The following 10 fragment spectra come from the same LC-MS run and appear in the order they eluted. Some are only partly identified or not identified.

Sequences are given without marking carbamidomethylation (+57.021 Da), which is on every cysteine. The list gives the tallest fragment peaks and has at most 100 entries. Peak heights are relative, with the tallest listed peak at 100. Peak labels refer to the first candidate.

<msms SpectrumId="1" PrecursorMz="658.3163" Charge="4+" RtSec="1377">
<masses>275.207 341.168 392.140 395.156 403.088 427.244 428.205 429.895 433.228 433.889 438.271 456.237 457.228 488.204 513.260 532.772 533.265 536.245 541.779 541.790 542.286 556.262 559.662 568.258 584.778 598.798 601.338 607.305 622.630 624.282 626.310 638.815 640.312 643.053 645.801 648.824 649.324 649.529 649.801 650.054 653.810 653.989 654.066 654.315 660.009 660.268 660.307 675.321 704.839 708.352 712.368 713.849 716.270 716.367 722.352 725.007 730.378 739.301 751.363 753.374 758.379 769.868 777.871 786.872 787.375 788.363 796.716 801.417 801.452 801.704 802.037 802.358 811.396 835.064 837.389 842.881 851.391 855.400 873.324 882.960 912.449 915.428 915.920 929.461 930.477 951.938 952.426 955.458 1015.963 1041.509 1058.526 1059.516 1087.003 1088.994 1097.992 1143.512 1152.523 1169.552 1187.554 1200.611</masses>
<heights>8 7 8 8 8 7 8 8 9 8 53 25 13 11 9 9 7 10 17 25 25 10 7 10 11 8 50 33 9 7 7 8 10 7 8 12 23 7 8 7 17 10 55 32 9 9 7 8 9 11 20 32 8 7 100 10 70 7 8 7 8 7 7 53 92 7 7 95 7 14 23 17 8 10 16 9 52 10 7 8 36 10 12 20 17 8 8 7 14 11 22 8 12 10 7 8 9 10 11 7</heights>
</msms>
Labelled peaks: none
Candidate sequences: no peptide assigned

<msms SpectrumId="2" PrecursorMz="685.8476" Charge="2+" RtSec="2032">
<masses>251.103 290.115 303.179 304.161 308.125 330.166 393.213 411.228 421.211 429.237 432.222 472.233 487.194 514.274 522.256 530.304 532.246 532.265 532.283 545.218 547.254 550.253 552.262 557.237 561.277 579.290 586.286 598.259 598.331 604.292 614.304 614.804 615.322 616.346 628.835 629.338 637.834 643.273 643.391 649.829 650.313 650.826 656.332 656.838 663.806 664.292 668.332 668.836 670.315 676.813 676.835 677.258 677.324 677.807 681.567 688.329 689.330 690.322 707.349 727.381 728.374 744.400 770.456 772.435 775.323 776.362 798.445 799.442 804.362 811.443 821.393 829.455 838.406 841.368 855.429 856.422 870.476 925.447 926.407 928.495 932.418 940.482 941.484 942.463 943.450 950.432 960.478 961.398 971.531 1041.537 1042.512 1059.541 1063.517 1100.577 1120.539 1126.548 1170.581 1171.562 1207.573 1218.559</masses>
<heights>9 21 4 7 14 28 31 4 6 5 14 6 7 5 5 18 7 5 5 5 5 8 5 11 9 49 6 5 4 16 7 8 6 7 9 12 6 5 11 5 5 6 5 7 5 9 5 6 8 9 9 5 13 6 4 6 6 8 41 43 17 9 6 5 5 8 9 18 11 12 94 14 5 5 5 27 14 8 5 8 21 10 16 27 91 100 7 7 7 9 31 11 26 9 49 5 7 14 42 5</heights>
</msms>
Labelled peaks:
m/z 303.179: y2
m/z 616.346: y5
m/z 744.400: y6
m/z 855.429: y7
m/z 942.463: y8
m/z 1041.537: y9
m/z 1170.581: y10
m/z 330.166: b3
m/z 429.237: b4
m/z 598.331: y5-H2O
m/z 727.381: y6-NH3
m/z 838.406: y7-NH3
m/z 925.447: y8-NH3
m/z 411.228: b4-H2O
m/z 676.835: p-H2O^2+
Candidate sequences:
#1 SLEVSE(-h2o)QEAIQR [15%]
#2 SLEVSE(-h2o)QEALQR [15%]
#3 SLEVS(-h2o)EQEAIQR [10%]

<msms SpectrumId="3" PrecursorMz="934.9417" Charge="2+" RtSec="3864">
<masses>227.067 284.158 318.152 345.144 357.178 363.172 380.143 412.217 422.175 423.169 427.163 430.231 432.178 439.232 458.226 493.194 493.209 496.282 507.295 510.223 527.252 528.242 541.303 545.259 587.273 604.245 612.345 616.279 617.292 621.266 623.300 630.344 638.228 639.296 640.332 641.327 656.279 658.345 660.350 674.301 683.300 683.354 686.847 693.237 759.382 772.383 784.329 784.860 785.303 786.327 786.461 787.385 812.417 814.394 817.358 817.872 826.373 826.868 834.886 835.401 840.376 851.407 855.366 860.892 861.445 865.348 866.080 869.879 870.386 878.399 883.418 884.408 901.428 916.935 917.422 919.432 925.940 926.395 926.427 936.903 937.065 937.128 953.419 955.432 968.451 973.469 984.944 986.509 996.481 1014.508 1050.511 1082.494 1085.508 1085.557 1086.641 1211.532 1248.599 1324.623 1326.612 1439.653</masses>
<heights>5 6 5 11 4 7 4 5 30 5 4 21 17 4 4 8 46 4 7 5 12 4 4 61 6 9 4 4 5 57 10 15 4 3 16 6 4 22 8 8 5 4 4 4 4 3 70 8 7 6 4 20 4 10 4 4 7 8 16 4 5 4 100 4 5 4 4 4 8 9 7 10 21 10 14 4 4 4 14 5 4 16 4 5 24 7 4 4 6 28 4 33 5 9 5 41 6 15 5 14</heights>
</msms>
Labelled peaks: none
Candidate sequences: no confident match

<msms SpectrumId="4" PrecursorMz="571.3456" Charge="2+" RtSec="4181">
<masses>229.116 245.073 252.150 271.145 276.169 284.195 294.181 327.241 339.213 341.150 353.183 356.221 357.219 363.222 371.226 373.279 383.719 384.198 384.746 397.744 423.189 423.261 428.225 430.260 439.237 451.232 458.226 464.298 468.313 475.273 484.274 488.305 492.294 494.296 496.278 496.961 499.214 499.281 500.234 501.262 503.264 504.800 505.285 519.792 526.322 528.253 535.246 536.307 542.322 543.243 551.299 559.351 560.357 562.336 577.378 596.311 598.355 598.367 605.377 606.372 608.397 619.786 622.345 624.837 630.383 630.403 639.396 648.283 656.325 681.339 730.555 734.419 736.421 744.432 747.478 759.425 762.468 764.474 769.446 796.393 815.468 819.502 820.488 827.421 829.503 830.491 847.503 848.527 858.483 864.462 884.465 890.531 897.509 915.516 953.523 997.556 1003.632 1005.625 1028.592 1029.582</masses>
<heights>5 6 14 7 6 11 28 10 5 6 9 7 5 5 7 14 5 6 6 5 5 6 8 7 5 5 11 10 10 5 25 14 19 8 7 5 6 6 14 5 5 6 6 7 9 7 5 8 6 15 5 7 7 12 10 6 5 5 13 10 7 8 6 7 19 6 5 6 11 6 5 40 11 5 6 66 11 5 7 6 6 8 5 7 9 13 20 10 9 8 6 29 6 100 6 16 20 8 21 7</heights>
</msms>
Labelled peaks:
m/z 294.181: y2
m/z 536.307: y4
m/z 762.468: y6
m/z 819.502: y7
m/z 890.531: y8
m/z 492.294: b5
m/z 605.377: b6
m/z 734.419: b7
m/z 847.503: b8
m/z 276.169: y2-H2O
m/z 829.503: b8-H2O
m/z 464.298: a5
m/z 577.378: a6
m/z 562.336: p-NH3^2+
m/z 284.195: internal-GLL
Candidate sequences:
#1 HLAGLLEIFK with an M+1 precursor [99%]
Calculated mass: 1139.6703 Da | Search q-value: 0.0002 | Order not fixed by the main ion series: H1-L2, F9-K10

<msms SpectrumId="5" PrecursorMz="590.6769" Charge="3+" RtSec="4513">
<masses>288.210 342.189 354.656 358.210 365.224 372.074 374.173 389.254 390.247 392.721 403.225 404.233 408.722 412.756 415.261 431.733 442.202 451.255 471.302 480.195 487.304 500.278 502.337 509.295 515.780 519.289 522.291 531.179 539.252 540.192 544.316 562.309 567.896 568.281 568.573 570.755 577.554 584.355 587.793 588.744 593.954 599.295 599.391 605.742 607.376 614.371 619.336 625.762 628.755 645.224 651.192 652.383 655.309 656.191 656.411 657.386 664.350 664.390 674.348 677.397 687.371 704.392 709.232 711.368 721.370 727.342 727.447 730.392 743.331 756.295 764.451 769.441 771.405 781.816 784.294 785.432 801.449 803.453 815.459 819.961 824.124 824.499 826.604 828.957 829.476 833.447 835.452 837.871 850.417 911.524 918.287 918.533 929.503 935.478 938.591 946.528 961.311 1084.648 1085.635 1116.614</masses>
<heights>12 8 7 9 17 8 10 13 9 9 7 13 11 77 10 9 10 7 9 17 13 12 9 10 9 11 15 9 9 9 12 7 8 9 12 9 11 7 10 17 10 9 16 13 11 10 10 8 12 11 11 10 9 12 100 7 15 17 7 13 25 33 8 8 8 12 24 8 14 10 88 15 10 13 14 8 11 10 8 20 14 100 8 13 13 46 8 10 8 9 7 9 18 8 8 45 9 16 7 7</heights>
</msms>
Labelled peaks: none
Candidate sequences: unassigned

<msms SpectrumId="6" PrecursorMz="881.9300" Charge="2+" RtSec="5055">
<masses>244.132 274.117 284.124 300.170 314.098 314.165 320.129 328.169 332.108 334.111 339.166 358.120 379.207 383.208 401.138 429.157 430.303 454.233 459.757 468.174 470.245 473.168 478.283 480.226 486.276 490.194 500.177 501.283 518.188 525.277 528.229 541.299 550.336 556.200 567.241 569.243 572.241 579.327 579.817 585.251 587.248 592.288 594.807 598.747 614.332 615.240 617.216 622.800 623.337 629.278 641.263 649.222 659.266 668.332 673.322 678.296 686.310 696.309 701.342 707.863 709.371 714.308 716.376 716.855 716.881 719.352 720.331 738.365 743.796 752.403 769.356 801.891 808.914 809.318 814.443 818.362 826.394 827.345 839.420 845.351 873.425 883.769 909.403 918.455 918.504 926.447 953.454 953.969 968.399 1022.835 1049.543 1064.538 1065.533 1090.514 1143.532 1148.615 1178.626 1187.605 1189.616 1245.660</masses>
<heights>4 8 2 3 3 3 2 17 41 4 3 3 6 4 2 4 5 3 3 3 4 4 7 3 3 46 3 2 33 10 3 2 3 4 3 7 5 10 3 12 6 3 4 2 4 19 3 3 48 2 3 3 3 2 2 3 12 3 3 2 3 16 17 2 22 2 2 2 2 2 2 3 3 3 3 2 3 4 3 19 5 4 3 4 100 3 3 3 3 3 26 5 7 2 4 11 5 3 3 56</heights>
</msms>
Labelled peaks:
m/z 379.207: y3
m/z 478.283: y4
m/z 579.327: y5
m/z 918.504: y8
m/z 459.757: y8^2+
m/z 1049.543: y9
m/z 525.277: y9^2+
m/z 1148.615: y10
m/z 1245.660: y11
m/z 623.337: y11^2+
m/z 716.376: y12^2+
m/z 332.108: b3
m/z 518.188: b4
m/z 615.240: b5
m/z 714.308: b6
m/z 845.351: b7
m/z 614.332: y11-H2O^2+
m/z 707.863: y12-NH3^2+
m/z 314.098: b3-H2O
m/z 500.177: b4-H2O
m/z 827.345: b7-H2O
m/z 490.194: a4
m/z 587.248: a5
m/z 686.310: a6
m/z 328.169: internal-PVM
m/z 383.208: internal-WPV
m/z 716.881: y12^2+ 13C
Candidate sequences:
#1 SEDWPVMPVE(me)TVGFR [85%]
Calculated mass: 1761.8396 Da | Error: +3.3 ppm | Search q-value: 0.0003 | Order not fixed by the main ion series: S1-D3, P8-E10, G13-R15

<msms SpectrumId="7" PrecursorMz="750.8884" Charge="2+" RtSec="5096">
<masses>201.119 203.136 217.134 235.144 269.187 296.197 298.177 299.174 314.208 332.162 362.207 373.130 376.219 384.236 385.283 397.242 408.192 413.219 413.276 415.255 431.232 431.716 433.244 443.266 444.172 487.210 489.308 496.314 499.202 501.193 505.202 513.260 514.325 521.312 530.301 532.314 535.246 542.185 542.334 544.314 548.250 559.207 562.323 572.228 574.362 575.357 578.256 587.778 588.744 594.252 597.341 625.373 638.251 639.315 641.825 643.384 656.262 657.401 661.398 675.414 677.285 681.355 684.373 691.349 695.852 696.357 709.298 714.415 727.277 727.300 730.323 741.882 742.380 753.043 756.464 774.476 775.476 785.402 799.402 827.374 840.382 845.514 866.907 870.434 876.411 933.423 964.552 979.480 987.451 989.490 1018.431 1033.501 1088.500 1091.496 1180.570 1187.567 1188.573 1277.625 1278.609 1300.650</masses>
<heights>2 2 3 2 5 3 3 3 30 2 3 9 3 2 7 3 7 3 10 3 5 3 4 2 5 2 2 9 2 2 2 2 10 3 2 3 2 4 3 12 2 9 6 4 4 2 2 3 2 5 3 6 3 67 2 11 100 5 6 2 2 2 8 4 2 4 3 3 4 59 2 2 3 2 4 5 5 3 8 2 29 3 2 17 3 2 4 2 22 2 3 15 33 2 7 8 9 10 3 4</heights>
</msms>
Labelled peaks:
m/z 373.130: y3
m/z 559.207: y4
m/z 656.262: y5
m/z 727.300: y6
m/z 840.382: y7
m/z 987.451: y8
m/z 1088.500: y9
m/z 1187.567: y10
m/z 1300.650: y11
m/z 314.208: b3
m/z 413.276: b4
m/z 514.325: b5
m/z 661.398: b6
m/z 774.476: b7
m/z 845.514: b8
m/z 641.825: y11-H2O^2+
m/z 296.197: b3-H2O
m/z 496.314: b5-H2O
m/z 643.384: b6-H2O
m/z 756.464: b7-H2O
m/z 385.283: a4
m/z 741.882: p-H2O^2+
m/z 742.380: p-NH3^2+
m/z 362.207: internal-TFI
m/z 433.244: internal-TFIA
m/z 444.172: internal-PWC
m/z 501.193: internal-PWCG
m/z 1188.573: y10 13C
Candidate sequences:
#1 TVLVTFIAPWCGH [99%]
Calculated mass: 1499.7595 Da | Error: +1.8 ppm | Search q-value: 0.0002 | Order not fixed by the main ion series: T1-V2, C11-H13

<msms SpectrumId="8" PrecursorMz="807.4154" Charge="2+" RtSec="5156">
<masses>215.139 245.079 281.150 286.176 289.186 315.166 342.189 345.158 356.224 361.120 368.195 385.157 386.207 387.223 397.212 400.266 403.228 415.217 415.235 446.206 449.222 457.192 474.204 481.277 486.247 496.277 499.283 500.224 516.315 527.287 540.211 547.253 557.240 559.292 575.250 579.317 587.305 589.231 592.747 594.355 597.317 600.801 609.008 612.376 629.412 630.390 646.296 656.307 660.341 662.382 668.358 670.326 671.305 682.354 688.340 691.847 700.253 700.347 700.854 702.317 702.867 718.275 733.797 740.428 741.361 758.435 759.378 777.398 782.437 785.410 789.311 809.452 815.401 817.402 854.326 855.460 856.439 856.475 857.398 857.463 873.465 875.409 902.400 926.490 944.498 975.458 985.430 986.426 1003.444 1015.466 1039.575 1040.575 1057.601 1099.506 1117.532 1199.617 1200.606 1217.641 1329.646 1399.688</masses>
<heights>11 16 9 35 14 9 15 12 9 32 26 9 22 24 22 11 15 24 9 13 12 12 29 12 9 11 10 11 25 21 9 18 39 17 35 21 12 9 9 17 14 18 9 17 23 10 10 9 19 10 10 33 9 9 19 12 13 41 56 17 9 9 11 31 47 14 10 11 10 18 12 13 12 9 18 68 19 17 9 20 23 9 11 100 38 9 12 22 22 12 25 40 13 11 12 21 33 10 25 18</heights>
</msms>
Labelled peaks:
m/z 289.186: y3
m/z 403.228: y4
m/z 516.315: y5
m/z 758.435: y7
m/z 855.460: y8
m/z 926.490: y9
m/z 1039.575: y10
m/z 1199.617: y11
m/z 1399.688: y13
m/z 700.347: y13^2+
m/z 215.139: b2
m/z 286.176: b3
m/z 415.217: b4
m/z 575.250: b5
m/z 688.340: b6
m/z 759.378: b7
m/z 985.430: b9
m/z 386.207: y4-NH3
m/z 499.283: y5-NH3
m/z 612.376: y6-NH3
m/z 740.428: y7-H2O
m/z 656.307: y12-NH3^2+
m/z 397.212: b4-H2O
m/z 557.240: b5-H2O
m/z 670.326: b6-H2O
m/z 741.361: b7-H2O
m/z 387.223: a4
m/z 547.253: a5
m/z 660.341: a6
m/z 345.158: internal-CLA
m/z 361.120: internal-AEC
m/z 474.204: internal-IAEC
m/z 700.854: y13^2+ 13C
Candidate sequences:
#1 TIAECLAD(-h2o)ELINAAK [60%]
#2 TIAECLADE(-h2o)LINAAK [30%]

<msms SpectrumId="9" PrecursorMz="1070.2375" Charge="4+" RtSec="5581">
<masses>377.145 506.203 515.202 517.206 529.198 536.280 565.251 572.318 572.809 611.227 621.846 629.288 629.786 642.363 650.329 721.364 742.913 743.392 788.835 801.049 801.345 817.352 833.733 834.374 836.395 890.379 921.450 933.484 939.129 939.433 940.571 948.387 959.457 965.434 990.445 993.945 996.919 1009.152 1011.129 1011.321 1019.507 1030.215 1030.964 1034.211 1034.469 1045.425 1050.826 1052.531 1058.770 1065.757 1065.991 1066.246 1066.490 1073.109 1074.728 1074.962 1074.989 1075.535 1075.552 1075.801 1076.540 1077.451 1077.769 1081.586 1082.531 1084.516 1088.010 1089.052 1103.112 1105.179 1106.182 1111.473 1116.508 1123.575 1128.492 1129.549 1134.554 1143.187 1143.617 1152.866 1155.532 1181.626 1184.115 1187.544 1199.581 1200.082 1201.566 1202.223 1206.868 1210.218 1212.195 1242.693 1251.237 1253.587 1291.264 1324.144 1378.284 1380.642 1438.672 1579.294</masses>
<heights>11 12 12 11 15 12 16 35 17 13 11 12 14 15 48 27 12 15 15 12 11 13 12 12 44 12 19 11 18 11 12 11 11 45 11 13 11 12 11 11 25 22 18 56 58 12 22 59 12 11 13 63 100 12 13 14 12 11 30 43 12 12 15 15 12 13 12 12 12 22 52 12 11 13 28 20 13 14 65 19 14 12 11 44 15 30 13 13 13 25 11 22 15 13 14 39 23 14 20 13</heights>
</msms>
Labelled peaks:
m/z 536.280: y4
m/z 650.329: y5
m/z 721.364: y6
m/z 836.395: y7
m/z 965.434: y8
m/z 1128.492: y9
m/z 890.379: y15^2+
m/z 1199.581: b22^2+
m/z 833.733: b23^3+
m/z 1380.642: b26^2+
m/z 1050.826: b29^3+
m/z 1105.179: b30^3+
m/z 1210.218: b33^3+
m/z 1111.473: y9-NH3
m/z 1065.757: p-H2O^4+
m/z 1065.991: p-NH3^4+
m/z 1066.246: p-NH3^4+ 13C
m/z 1066.490: p-NH3^4+ 13C2
m/z 1200.082: b22^2+ 13C
Candidate sequences:
#1 VRSFIQAAHDEAAGYATN(deam)HIIMTFGGDFQYEDANQNFK [35%]
#2 VRSFIQ(deam)AAHDEAAGYATNHIIMTFGGDFQYEDANQNFK [10%]
#3 VRSFIQAAHDEAAGYATNHIIMTFGGDFQYEDANQNFK with an M+1 precursor [5%]

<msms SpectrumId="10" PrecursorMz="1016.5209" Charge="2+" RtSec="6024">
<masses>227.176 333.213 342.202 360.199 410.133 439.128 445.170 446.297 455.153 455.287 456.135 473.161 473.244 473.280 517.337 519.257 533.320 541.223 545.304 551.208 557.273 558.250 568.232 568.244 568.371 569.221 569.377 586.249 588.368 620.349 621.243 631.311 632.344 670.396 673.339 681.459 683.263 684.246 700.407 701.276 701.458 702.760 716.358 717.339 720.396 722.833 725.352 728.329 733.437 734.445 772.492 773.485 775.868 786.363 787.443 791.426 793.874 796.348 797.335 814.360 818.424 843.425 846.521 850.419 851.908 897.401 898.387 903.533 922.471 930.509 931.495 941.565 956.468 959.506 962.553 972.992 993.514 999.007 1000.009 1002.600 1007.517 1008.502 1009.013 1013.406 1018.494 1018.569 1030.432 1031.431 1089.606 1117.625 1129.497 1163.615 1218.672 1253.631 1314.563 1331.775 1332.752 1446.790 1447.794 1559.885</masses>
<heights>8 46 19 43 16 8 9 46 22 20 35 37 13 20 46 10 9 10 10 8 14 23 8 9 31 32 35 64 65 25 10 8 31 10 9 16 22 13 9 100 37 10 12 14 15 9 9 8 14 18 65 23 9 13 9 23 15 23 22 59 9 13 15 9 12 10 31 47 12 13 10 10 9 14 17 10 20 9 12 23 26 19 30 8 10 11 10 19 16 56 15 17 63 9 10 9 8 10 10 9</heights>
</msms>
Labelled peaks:
m/z 333.213: y3
m/z 446.297: y4
m/z 517.337: y5
m/z 588.368: y6
m/z 701.458: y7
m/z 772.492: y8
m/z 903.533: y9
m/z 1002.600: y10
m/z 1117.625: y11
m/z 1218.672: y12
m/z 1331.775: y13
m/z 1446.790: y14
m/z 1559.885: y15
m/z 959.506: y19^2+
m/z 473.161: b5
m/z 586.249: b6
m/z 701.276: b7
m/z 814.360: b8
m/z 1030.432: b10
m/z 1129.497: b11
m/z 922.471: y18-NH3^2+
m/z 455.153: b5-H2O
m/z 456.135: b5-NH3
m/z 568.232: b6-H2O
m/z 569.221: b6-NH3
m/z 683.263: b7-H2O
m/z 684.246: b7-NH3
m/z 796.348: b8-H2O
m/z 797.335: b8-NH3
m/z 897.401: b9-H2O
m/z 898.387: b9-NH3
m/z 1013.406: b10-NH3
m/z 1314.563: b13-NH3
m/z 445.170: a5
m/z 558.250: a6
m/z 786.363: a8
m/z 1007.517: p-H2O^2+
m/z 342.202: internal-LDI
m/z 1447.794: y14 13C
Candidate sequences:
#1 NGN(deam)GELDITDVMALAAIVSK [50%]
#2 N(deam)GNGELDITDVMALAAIVSK [45%]

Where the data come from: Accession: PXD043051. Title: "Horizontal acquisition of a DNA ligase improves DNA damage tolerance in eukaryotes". Sample: Adineta vaga. Conditions of this sample: material: whole animal soluble protein extract. Protease used: trypsin. MS instrument: timsTOF Pro.